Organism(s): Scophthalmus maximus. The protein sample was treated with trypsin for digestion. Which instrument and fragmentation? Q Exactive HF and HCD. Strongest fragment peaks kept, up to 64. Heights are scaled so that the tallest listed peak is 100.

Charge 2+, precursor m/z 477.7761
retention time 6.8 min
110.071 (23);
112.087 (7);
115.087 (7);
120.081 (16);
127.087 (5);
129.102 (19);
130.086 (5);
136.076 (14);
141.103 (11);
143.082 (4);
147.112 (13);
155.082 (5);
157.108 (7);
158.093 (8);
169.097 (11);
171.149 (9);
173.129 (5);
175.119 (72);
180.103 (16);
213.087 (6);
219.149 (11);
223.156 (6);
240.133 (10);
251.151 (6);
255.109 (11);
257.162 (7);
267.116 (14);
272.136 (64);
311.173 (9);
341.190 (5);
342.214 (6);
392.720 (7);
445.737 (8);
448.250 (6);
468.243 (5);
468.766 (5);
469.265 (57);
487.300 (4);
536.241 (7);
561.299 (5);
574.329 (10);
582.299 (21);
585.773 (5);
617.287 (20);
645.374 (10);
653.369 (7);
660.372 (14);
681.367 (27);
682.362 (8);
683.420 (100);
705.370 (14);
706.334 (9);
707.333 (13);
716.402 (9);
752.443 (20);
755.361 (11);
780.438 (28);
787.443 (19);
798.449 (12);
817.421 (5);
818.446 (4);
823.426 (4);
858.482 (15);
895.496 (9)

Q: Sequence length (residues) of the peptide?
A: 8 residues in total.

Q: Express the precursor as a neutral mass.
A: The m/z less the proton mass (1.00728), all multiplied by 2, is 953.538 Da.

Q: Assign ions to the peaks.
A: 175.12 -> y1, 487.30 -> y4, 683.42 -> y6, 342.21 -> y6++, 798.45 -> y7, 272.14 -> b2, 582.30 -> b5, 681.37 -> b6, 341.19 -> b6++, 780.44 -> b7, 157.11 -> y1-H2O, 158.09 -> y1-NH3, 257.16 -> y2-NH3, 255.11 -> b2-NH3, 653.37 -> a6, 752.44 -> a7, 469.27 -> precursor-NH3++, 213.09 -> int(DP), 311.17 -> int(PVN), 112.09 -> imm(R-NH3)

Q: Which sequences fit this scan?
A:
1. RDPVNVVR, 0.99

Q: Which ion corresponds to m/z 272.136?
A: The annotation at m/z 272.136 is b2, which stands for the first 2 residues (RD), charge 1+.

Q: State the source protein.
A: Protein-glutamine gamma-glutamyltransferase K (tgm1l1, A0A8D3DGB8), residues 313 to 320; the same sequence is also encoded elsewhere (other genes: 1).

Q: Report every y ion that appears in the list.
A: y1, y4, y6 and y7.